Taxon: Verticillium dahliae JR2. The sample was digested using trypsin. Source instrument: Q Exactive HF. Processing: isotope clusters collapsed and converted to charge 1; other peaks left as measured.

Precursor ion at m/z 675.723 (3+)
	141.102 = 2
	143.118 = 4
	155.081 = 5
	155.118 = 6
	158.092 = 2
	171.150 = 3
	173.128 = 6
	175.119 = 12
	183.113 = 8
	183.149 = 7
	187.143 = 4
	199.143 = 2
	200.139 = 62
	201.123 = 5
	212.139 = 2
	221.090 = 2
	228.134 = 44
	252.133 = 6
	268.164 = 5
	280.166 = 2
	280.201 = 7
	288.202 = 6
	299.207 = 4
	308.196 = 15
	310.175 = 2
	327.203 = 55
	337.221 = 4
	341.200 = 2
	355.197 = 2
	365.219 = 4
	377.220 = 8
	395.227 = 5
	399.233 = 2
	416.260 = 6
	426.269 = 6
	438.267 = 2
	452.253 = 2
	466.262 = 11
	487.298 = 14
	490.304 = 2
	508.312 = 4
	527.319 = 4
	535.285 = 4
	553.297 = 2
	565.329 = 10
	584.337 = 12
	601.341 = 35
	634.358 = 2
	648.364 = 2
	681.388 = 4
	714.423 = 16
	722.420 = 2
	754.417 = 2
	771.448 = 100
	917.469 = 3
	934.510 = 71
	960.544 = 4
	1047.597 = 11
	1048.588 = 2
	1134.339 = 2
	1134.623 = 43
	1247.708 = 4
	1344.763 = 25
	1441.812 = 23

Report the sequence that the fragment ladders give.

In neutral form, the 3+ precursor at m/z 675.723 has a mass of 2024.147 Da.

y series, reading in from the C-terminus, initial value water plus a proton (19.018):
y1 175.119: +156.101 = R
y2 288.202: +113.083 = L/I
y3 416.260: +128.058 = Q
y4 487.298: +71.038 = A
y5 601.341: +114.043 = N
y6 714.423: +113.082 = L/I
y7 771.448: +57.025 = G
y8 934.510: +163.062 = Y
y9 1047.597: +113.087 = L/I
y10 1134.623: +87.026 = S
y11 1247.708: +113.085 = L/I
y12 1344.763: +97.055 = P
y13 1441.812: +97.049 = P
The gap from the last y ion to the whole peptide (MH+) is 583.34, which corresponds to a gap, not read here

b series (read from the N-terminus; start 1.007, a proton):
b2 228.134: +227.127 = a gap consistent with A + R, or L/I + N, or Q + V
b3 327.203: +99.069 = V
b4 426.269: +99.066 = V
b5 527.319: +101.050 = T
b6 584.337: +57.018 = G
b7 681.388: +97.051 = P

These steps get as far as <gap 227.127>VVTGPPLSLYGLNAQLR, leaving the gaps open. L is written for L/I.

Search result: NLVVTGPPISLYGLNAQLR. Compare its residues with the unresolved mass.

- NL: calculated 227.127, observed 227.127
The peptide's calculated mass is 2024.142 Da.

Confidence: high
Annotation: y7 771.448; y8 934.510; a2 200.139; b3 327.203; b2 228.134; y10 1134.623; y5 601.341; y12 1344.763; y13 1441.812; y6 714.423; internal-PPI 308.196; y4 487.298; y1 175.119; b6 584.337; y9 1047.597; internal-VT-H2O 183.113; y2 288.202; internal-VT-CO 173.128; y3 416.260; b4 426.269; internal-GPP 252.133; internal-PPIS 395.227; internal-VT 201.123; internal-GP 155.081; a3 299.207; b7 681.388; internal-PPISL 508.312; internal-GPPI 365.219; b5 527.319; b10-H2O 960.544; y11 1247.708; internal-VV-CO 171.150; y7-NH3 754.417; b3-NH3 310.175; internal-YG 221.090; internal-VV 199.143; internal-VTGP 355.197; y1-NH3 158.092; y3-NH3 399.233